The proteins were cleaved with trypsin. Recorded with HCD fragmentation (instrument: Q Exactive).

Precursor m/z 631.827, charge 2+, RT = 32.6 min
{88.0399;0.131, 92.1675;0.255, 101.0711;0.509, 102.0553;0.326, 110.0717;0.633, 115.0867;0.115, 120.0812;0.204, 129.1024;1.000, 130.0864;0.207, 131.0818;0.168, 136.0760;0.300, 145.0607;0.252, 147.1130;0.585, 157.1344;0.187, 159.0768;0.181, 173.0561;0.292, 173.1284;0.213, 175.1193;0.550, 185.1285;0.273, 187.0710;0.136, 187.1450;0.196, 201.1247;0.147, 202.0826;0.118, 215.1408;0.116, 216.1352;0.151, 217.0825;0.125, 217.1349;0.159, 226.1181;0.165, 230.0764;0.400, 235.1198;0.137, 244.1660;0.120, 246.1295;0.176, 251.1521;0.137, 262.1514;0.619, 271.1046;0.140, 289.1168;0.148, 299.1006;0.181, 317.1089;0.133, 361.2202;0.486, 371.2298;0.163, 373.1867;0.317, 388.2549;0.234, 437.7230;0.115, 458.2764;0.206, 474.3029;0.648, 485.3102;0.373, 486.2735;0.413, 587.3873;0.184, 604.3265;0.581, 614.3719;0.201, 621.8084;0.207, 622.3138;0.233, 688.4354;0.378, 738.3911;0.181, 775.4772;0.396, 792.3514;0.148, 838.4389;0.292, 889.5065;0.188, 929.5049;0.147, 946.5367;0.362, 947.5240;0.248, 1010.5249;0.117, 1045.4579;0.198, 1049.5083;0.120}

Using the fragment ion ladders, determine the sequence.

Taking the precursor at m/z 631.827 with its charge of 2+, we get a neutral mass of 1261.639 Da.

y series, read from the C-terminus, starting from water plus a proton (19.018):
y1 175.1193: +156.1015 = R
y2 262.1514: +87.0321 = S
y3 361.2202: +99.0688 = V
y4 474.3029: +113.0827 = L/I
y5 587.3873: +113.0844 = L/I
y6 688.4354: +101.0481 = T
y8 889.5065: +201.0711 = maybe N + S; order not shown
y9 946.5367: +57.0302 = G
From the final y ion to the full peptide (MH+): 316.11 = a gap that this step does not resolve

b-ion series, N-terminus onward, starting at 1.007 (a proton):
b2 173.0561: +172.0488 = maybe D + G; order not shown
b3 230.0764: +57.0203 = G
b4 317.1089: +87.0325 = S

Sequence with mass gaps: <gap 172.0488>GSG<gap 201.0711>TLLVSR. Leu and Ile weigh the same, so both are written L.

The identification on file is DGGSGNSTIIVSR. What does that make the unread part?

172.0488: DG, 172.048 by calculation
201.0711: NS, 201.075 by calculation
Peptide mass: 1261.626 Da (calculated).

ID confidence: 99%
Assigned peaks: 88.04 is a1, 145.06 is a2, 173.06 is b2, 175.12 is y1, 202.08 is a3, 230.08 is b3, 262.15 is y2, 289.12 is a4, 299.10 is b4-H2O, 317.11 is b4, 361.22 is y3, 474.30 is y4, 587.39 is y5, 688.44 is y6, 889.51 is y8, 929.50 is y9-NH3, 946.54 is y9